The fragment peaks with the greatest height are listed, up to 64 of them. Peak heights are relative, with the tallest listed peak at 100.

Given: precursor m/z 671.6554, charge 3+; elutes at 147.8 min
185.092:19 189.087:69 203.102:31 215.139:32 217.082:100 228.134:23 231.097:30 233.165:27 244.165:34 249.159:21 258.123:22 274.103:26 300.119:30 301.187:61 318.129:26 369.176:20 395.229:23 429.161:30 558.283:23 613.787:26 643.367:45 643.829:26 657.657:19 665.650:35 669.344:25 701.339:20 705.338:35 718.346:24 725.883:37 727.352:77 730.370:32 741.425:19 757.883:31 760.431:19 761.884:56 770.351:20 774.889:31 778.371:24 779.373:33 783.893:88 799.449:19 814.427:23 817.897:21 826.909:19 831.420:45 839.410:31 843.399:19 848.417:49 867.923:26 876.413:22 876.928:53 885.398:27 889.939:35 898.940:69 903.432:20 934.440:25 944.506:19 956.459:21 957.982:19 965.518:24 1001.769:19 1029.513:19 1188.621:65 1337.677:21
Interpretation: not identified
Measured neutral mass: 2011.944 Da

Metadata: The sample was sourced from Chlorobaculum tepidum TLS. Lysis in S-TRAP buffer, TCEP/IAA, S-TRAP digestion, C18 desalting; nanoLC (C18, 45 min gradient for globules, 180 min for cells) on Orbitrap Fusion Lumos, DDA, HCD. Sample conditions: material: whole cell lysate; time: 40 hours post incubation. Cleaved with trypsin. Frag. method: HCD.